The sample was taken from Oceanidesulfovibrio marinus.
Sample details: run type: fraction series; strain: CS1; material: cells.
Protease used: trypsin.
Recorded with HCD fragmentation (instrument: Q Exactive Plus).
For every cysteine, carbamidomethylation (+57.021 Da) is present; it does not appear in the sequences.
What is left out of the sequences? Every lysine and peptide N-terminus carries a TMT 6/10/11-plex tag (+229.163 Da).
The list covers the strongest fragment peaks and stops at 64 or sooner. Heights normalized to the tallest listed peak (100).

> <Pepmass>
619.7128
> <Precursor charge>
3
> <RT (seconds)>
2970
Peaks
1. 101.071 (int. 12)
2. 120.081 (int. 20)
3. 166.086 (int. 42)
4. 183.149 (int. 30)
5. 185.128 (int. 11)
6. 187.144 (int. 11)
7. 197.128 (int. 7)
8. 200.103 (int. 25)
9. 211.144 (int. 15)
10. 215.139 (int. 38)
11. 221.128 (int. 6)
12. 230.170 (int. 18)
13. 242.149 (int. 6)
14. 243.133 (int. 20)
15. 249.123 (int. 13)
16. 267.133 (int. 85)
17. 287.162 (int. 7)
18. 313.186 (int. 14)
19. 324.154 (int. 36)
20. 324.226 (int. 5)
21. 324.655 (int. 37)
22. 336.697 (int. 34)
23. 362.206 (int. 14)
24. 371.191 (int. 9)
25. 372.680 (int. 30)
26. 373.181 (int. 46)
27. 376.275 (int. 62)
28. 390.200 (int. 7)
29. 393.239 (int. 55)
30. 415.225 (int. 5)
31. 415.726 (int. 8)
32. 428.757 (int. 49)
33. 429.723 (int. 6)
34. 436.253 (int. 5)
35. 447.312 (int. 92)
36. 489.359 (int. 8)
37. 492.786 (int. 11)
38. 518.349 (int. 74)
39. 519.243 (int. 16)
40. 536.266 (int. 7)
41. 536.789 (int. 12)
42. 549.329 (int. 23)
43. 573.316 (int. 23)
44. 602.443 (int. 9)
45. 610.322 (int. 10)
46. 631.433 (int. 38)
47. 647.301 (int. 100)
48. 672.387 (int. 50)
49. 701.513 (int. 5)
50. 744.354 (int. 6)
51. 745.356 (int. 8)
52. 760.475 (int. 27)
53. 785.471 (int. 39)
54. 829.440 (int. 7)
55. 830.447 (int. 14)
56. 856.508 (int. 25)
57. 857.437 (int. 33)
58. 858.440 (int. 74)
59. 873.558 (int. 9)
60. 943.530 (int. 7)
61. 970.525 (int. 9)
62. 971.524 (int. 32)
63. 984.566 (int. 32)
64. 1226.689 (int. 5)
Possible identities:
1. TNQVLAQLELAAK (confident)
Modifications: only the fixed ones; Chemical formula: C77[13C]8H147N19[15N]2O24; Precursor mass error: +1.5 ppm; Backbone bonds with an ion: 10 of 12; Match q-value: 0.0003; Protein: Adenosylhomocysteinase (ahcY, A0A6P1ZNC1); Neutral mass: 1856.117 Da; Cleavage: one end was not made by the enzyme
Explained peaks: y2 (447.312) | y3 (518.349) | y1 (376.275) | b4 (672.387) | b5 (785.471) | y4 (631.433) | b7 (984.566) | y5 (760.475) | b6 (856.508) | b3 (573.316) | intact tag (230.170) | int(LAQ) (313.186) | immonium Q (101.071) | y6 (873.558) | int(QLE) (371.191) | b9 (1226.689)